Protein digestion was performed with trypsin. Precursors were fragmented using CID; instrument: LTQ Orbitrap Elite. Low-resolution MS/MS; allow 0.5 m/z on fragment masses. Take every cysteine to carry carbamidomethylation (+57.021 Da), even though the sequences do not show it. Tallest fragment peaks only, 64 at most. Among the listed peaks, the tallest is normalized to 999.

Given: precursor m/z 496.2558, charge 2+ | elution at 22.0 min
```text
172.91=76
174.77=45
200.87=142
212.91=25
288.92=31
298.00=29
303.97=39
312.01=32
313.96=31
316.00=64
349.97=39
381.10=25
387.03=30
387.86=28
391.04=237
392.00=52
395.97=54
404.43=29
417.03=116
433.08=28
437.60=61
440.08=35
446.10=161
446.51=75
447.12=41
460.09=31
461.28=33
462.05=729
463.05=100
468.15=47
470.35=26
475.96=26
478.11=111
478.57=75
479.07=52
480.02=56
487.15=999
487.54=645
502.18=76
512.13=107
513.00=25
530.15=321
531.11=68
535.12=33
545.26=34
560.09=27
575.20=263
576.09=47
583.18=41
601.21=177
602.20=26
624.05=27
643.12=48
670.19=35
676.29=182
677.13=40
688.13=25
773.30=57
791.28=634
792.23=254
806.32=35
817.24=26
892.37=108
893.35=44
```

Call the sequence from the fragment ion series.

The uncharged mass of the precursor at m/z 496.2558 (2+) is 990.497 Da.

The y ladder begins at 19.018 (water plus a proton) and is read from the C-terminus:
y2 303.97: +284.95 = a gap that fits E + R, or V + W (order open)
y3 391.04: +87.07 = S
y4 462.05: +71.01 = A
y5 575.20: +113.15 = L/I
y6 676.29: +101.09 = T
y7 791.28: +114.99 = D
y8 892.37: +101.09 = T
Taking the last y ion from MH+ leaves 99.13 = V

Stepping through the b ions from the N-terminus, beginning from a proton (1.007):
b2 200.87: +199.86 = a gap that fits A + E, or L/I + S, or T + V (order open)
b3 316.00: +115.13 = D
b4 417.03: +101.03 = T
b5 530.15: +113.12 = L/I
b6 601.21: +71.06 = A
b8 817.24: +216.03 = a gap that fits D + T, or E + S (order open)
Delta mass, final b ion to full peptide (MH+ minus water): 156.25 = R

Given the precursor mass, the b ion at 817.24 and the y ion at 303.97 break bonds that are 128.70 apart: E

Record: peptide VTDTLASER, matched; mass 990.498 Da, calculated. The steps do not tell L from I, so the letters chosen there are not shown by the ladders.

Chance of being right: 99%
Fragment matches: 303.97 = y2 +ER, 391.04 = y3 +S, 462.05 = y4 +A, 575.20 = y5 +L, 676.29 = y6 +T, 791.28 = y7 +D, 892.37 = y8 +T, 200.87 = b2 +VT, 316.00 = b3 +D, 417.03 = b4 +T, 530.15 = b5 +L, 601.21 = b6 +A, 817.24 = b8 +SE, 773.30 = y7-H2O, 298.00 = b3-H2O, 512.13 = b5-H2O, 583.18 = b6-H2O, 670.19 = b7-H2O, 172.91 = a2, 502.18 = a5, 487.15 = parent-H2O++, 392.00 = y3 13C, 463.05 = y4 13C, 513.00 = b5-H2O 13C, 531.11 = b5 13C, 576.09 = y5 13C, 602.20 = b6 13C, 677.13 = y6 13C, 792.23 = y7 13C, 893.35 = y8 13C